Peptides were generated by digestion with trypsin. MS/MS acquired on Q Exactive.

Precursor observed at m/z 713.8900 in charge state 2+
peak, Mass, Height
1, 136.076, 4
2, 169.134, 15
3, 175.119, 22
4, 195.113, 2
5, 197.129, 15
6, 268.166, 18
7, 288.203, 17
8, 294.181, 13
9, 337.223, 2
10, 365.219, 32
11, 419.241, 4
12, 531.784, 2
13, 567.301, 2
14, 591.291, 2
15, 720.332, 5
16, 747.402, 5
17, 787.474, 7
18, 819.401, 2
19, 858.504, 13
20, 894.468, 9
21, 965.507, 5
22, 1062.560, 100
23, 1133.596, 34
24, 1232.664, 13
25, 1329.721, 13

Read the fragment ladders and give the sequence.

The precursor m/z of 713.8900 at charge 2+ translates to a neutral mass of 1425.765 Da.

y series (read from the C-terminus; start 19.018, water plus a proton):
y1 175.119: +156.101 = R
y2 288.203: +113.084 = L/I
y? 747.402: +459.199 = a gap, not read here
y? 894.468: +147.066 = F
y? 965.507: +71.039 = A
y? 1062.560: +97.053 = P
y? 1133.596: +71.036 = A
y? 1232.664: +99.068 = V
y? 1329.721: +97.057 = P
Intact peptide (MH+) less the final y ion: 97.05 = P

b series, read from the N-terminus, beginning at a proton (1.007):
b2 195.113: +194.106 = maybe P + P
b3 294.181: +99.068 = V
b4 365.219: +71.038 = A

What the steps support is PPVAPAF[459.199]LR; they leave the rest open. L stands for leucine or isoleucine, which have the same mass.

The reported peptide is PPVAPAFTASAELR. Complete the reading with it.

The gap of 459.199 is TASAE, calculated 459.197.
Calculated mass 1425.762 Da; observed 1425.765 Da.

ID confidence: 0.99
Explained peaks: internal PV-CO 169.13, y1 175.12, b2 195.11, internal PV 197.13, internal PVA 268.17, y2 288.20, b3 294.18, a4 337.22, b4 365.22, y10++ 531.78, y11++ 567.30, y7 747.40, y8 894.47, y9 965.51, y10 1062.56, y11 1133.60, y12 1232.66, y13 1329.72